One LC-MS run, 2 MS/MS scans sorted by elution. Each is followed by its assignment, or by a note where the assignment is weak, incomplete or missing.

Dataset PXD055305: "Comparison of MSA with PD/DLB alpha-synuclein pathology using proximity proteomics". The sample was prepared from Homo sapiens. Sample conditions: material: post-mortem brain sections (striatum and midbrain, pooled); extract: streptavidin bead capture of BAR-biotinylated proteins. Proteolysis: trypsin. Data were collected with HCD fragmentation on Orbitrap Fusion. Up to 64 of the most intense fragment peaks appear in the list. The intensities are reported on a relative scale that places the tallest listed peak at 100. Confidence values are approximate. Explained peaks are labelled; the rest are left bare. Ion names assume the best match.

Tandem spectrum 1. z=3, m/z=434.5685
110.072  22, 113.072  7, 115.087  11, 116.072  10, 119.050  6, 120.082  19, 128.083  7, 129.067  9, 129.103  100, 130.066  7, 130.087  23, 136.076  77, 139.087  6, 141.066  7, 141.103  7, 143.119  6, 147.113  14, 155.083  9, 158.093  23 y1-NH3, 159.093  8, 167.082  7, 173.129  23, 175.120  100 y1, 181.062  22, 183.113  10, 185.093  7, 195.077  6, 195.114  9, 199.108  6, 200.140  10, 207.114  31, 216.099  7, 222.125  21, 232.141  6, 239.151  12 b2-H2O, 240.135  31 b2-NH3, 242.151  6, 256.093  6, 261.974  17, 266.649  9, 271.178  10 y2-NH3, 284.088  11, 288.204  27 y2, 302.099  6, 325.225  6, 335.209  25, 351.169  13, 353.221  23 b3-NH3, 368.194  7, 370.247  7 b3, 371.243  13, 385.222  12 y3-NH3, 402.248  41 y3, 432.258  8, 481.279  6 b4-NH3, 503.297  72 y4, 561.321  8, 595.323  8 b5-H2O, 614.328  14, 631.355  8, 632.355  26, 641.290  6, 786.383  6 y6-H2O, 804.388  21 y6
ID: QKLQDE[Carbamidomethyl]TNLR
Posterior probability: 40%
Also possible: QKLQD[Carbamidomethyl]ETNLR [35%]
The site of the modification is ambiguous.

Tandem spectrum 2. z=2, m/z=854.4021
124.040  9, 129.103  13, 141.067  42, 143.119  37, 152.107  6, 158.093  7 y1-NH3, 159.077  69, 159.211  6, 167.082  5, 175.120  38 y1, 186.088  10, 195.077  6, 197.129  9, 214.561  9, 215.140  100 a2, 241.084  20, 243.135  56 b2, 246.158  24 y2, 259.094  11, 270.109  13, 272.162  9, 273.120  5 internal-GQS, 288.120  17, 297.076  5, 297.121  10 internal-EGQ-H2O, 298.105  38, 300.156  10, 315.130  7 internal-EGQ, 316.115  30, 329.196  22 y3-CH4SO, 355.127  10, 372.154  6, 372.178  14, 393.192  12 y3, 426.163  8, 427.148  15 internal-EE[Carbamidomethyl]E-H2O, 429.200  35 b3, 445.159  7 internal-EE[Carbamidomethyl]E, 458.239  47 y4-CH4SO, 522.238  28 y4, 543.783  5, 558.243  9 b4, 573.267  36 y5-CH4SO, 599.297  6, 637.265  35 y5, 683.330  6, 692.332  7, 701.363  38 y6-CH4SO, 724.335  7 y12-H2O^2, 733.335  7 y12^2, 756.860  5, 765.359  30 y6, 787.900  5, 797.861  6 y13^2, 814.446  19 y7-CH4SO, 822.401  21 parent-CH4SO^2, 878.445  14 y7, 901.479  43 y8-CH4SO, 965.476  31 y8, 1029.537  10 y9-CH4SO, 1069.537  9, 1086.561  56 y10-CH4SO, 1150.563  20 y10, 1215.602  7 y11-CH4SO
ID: LEE[Carbamidomethyl]EGQSLKDEM[Oxidation]AR
Posterior probability: 40%
Also possible: LEEE[Carbamidomethyl]GQSLKDEM[Oxidation]AR [35%]
The site of the modification is ambiguous.